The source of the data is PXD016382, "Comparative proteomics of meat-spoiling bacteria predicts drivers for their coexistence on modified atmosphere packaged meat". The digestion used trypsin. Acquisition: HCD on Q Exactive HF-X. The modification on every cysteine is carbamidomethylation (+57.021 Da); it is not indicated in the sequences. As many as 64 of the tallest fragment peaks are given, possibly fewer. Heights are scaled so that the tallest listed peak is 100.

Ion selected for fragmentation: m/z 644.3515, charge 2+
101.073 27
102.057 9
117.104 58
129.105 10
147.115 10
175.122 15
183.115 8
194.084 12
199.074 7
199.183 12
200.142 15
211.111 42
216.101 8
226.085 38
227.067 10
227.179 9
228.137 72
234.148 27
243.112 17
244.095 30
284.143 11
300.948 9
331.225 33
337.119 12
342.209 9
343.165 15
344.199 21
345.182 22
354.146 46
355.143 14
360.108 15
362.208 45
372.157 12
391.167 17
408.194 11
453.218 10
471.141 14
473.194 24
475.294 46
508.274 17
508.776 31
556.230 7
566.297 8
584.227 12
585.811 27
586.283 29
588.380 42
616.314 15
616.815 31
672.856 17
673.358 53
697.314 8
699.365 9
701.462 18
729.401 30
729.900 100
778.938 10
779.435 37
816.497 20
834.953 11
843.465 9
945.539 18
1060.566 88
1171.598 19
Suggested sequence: VQDEDILIQSK
Posterior probability: 99%
Cleavages seen: 9 of 10
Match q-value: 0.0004
From protein: Protein translocase subunit SecA (secA, A0A2R7ZY25)
Labelled peaks: 147.115 is y1, 234.148 is y2, 362.208 is y3, 475.294 is y4, 588.380 is y5, 701.462 is y6, 816.497 is y7, 945.539 is y8, 1060.566 is y9, 228.137 is b2, 343.165 is b3, 129.105 is y1-H2O, 344.199 is y3-H2O, 345.182 is y3-NH3, 1171.598 is y10-NH3, 585.811 is y10-H2O++, 211.111 is b2-NH3, 200.142 is a2, 342.209 is int. DIL, 360.108 is int. DED, 473.194 is int. DEDI, 101.073 is immonium Q, 102.057 is immonium E